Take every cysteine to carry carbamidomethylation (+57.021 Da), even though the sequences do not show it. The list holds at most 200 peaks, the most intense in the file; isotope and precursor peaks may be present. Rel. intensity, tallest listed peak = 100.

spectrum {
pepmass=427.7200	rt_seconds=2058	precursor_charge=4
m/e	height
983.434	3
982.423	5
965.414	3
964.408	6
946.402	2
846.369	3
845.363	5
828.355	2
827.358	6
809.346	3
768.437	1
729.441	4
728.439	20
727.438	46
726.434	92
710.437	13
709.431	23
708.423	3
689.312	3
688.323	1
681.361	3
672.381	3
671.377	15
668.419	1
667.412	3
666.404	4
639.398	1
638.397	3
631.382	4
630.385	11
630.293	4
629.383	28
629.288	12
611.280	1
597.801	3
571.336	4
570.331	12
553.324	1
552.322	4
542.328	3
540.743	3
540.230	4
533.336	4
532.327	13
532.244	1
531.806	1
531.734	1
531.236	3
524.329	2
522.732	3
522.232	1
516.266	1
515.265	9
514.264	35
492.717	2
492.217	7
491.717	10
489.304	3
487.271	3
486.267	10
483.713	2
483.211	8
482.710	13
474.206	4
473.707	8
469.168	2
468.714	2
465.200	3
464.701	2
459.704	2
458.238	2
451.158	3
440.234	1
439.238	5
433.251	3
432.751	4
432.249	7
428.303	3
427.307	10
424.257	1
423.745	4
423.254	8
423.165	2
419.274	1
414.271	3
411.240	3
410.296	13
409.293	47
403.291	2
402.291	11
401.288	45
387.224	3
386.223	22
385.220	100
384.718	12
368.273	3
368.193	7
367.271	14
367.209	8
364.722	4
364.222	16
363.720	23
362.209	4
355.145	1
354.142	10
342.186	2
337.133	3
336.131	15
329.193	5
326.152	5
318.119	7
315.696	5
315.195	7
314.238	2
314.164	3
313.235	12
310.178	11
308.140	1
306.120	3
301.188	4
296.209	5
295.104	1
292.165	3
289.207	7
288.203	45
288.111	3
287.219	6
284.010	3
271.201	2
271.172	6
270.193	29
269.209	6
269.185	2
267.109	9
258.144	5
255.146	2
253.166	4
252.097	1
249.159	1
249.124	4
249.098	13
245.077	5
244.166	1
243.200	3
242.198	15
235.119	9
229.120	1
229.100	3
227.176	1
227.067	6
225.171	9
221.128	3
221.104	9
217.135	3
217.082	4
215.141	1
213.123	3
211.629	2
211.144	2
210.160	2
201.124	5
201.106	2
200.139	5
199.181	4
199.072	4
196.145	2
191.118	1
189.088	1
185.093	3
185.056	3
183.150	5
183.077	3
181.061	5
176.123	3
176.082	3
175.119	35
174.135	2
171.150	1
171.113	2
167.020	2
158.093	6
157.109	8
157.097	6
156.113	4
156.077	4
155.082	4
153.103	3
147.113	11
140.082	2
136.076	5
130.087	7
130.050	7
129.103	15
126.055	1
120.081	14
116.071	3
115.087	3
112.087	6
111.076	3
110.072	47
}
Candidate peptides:
  RLDEDSEHPPMILR (firm)
Calculated monoisotopic mass: 1706.8410 Da; Precursor error: +5.8 ppm; Explained intensity: 64%; Protein match: WD repeat domain phosphoinositide-interacting protein 2 (WIPI2, Q9Y4P8); Protein positions: 439-452; Taxon: Homo sapiens
Annotated peaks: y1 = 175.119, y2 = 288.203, y3 = 401.288, y4 = 532.327, y5 = 629.383, y5^2 = 315.195, y6 = 726.434, y6^2 = 363.720, y7^2 = 432.249, y10^2 = 597.801, b2 = 270.193, b3 = 385.220, b4 = 514.264, b5 = 629.288, b7 = 845.363, b8 = 982.423, b8^2 = 491.717, y1-18 = 157.109, y1-17 = 158.093, b2-17 = 253.166, b3-18 = 367.209, b3-17 = 368.193, b4-17^2 = 249.124, b5-18 = 611.280, b7-18 = 827.358, b8-18 = 964.408, b8-18^2 = 482.710, b9-18^2 = 531.236, a2 = 242.198, a4 = 486.267, SE-28 internal = 189.088, SE-18 internal = 199.072, IL-28 internal = 199.181, PM-28 internal = 201.106, LD-28 internal = 201.124, SE internal = 217.082, DE-18 internal = 227.067, IL internal = 227.176, PM internal = 229.100, LD internal = 229.120, HP internal = 235.119, DE internal = 245.077, EH-18 internal = 249.098, EH internal = 267.109, PPM internal = 326.152, SEH-18 internal = 336.131, PMI internal = 342.186, SEH internal = 354.142, PPMI internal = 439.238, DSEH internal = 469.168, PPMIL internal = 552.322, imm H = 110.072, imm R-17 = 112.087, imm H+i = 111.076, y1+i = 176.123, a2+i = 243.200, y2+i = 289.207, y5^2+i = 315.696, SEH-18 internal+i = 337.133, SEH internal+i = 355.145, y6^2+i = 364.222, y6^2+2i = 364.722, b3+i = 386.223, b3+2i = 387.224, y3+i = 402.291, y3+2i = 403.291, y7^2+i = 432.751, y7^2+2i = 433.251, b8-18^2+i = 483.211, b8-18^2+2i = 483.713, a4+i = 487.271, b8^2+i = 492.217, b8^2+2i = 492.717, b4+i = 515.265, b4+2i = 516.266, b9-18^2+i = 531.734, PPMIL internal+i = 553.324, b5+i = 630.293, y5+i = 630.385, y6+i = 727.438, y6+2i = 728.439, y6+3i = 729.441, b7-18+i = 828.355, b7+i = 846.369, b8-18+i = 965.414, b8+i = 983.434

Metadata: Species sampled: Homo sapiens. How were the ions fragmented? By HCD.